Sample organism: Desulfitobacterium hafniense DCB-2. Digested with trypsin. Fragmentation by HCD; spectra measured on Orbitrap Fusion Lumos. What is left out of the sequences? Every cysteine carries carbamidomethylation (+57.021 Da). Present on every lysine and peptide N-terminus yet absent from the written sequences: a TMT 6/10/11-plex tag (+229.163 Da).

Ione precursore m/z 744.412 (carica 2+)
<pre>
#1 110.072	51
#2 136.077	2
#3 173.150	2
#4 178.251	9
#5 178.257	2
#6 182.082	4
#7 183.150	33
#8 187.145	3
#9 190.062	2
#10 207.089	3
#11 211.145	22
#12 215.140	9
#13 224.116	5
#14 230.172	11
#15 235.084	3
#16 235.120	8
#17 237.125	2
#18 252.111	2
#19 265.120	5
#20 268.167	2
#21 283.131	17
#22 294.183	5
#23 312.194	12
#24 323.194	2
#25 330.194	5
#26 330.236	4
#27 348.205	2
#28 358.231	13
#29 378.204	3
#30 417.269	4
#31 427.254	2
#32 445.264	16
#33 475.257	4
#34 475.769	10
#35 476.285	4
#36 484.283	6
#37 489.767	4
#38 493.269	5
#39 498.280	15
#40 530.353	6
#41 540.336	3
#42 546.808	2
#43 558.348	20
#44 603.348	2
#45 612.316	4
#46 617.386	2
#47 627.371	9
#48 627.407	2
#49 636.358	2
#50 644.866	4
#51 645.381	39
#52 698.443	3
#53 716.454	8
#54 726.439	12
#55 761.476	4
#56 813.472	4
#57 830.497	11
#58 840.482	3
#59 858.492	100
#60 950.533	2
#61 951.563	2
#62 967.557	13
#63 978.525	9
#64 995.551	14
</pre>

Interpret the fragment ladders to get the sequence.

Precursor m/z 744.412 at 2+ works out to 1486.809 Da neutral mass.

y ions, from the C-terminus, starting at water plus a proton (19.018):
y1 182.082: +163.064 = Y
y2 283.131: +101.049 = T
y4 493.269: +210.138 = a gap, perhaps L/I + P
MH+ exceeds the last y ion by 994.55, corresponding to a gap of unknown composition

b ions read from the N-terminal end; the starting point is a proton (1.007):
b1 358.231: +357.224 = Q with the terminal +229.16
b2 445.264: +87.033 = S
b3 558.348: +113.084 = L/I
b4 645.381: +87.033 = S
b6 858.492: +213.111 = a gap, perhaps G + R, or N + V
b7 995.551: +137.059 = H

Together the steps give QSLS(213.111 Da)H(210.138 Da)TY, with each open stretch written as its mass. Leu and Ile weigh the same, so both are written L.

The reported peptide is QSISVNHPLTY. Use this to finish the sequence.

- VN: calculated 213.111, observed 213.111
- PL: calculated 210.137, observed 210.138
The peptide's calculated mass is 1486.798 Da.

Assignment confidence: confident
Peak labels:
ion	m/z
y1 +Y	182.082
y2 +T	283.131
y4 +PL	493.269
b1 +Q	358.231
b2 +S	445.264
b3 +I	558.348
b4 +S	645.381
b6 +VN	858.492
b7 +H	995.551
b7^2+	498.280
b8^2+ +P	546.808
b9^2+ +L	603.348
y2-H2O	265.120
y3-H2O	378.204
y4-H2O	475.257
y5-H2O	612.316
b2-H2O	427.254
b3-H2O	540.336
b4-H2O	627.371
b5-H2O	726.439
b6-H2O	840.482
b7-NH3	978.525
b7-NH3^2+	489.767
b10-H2O^2+	644.866
a1	330.236
a2	417.269
a3	530.353
a4	617.386
a6	830.497
a7	967.557
int(PL-CO)	183.150
int(LT-CO)	187.145
int(PL)	211.145
int(LT)	215.140
int(NH-CO)	224.116
int(HP)	235.120
int(NH)	252.111
int(PLT-H2O)	294.183
int(PLT)	312.194
int(HPL)	348.205
imm(H)	110.072
imm(Y)	136.077
whole tag	230.172